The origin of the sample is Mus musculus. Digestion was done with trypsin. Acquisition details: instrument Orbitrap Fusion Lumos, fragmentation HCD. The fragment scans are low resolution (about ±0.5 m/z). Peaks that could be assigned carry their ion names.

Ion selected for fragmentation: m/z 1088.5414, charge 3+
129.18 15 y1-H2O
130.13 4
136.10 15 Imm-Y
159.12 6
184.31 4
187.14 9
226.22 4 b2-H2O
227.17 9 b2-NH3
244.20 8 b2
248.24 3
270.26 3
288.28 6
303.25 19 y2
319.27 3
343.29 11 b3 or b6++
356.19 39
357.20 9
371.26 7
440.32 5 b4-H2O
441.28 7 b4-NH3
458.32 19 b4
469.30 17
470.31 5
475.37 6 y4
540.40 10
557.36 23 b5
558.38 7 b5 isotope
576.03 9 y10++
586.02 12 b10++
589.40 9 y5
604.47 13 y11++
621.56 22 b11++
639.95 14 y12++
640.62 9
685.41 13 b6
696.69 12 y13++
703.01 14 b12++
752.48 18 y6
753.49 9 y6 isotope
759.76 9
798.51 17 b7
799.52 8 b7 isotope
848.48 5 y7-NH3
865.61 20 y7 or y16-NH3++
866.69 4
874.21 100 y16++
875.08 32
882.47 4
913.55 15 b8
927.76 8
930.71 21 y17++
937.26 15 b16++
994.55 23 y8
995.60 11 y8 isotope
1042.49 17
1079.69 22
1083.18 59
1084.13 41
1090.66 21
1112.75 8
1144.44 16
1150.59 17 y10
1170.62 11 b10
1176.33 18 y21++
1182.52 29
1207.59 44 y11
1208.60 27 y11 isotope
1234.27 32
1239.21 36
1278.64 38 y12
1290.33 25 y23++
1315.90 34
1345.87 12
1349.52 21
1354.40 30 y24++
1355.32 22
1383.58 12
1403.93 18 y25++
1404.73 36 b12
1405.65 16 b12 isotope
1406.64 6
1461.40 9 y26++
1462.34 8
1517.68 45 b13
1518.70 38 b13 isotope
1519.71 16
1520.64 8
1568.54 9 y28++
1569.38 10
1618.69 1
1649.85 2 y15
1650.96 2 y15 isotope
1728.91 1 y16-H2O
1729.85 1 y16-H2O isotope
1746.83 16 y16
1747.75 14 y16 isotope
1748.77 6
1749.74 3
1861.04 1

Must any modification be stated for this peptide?
No, there is none to report.

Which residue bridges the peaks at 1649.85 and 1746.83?
Here the gap is 96.98, a match for proline (P) with its residue mass of 97.05.

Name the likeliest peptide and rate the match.
KDVDVQIDQEAYLPEEIAGGVEIYNGDRK (99%)

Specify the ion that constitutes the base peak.
It is y16++ at m/z 874.21: the last 16 residues (PEEIAGGVEIYNGDRK), charge 2+.

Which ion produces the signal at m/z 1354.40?
Identity of m/z 1354.40: y24++ - the last 24 residues (QIDQEAYLPEEIAGGVEIYNGDRK), charge 2+.

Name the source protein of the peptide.
V-type proton ATPase subunit E 1 (Atp6v1e1, P50518), residues 161 to 189.

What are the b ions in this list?
b2, b4, b5, b6, b7, b8, b10, b11, b12, b13 and b16.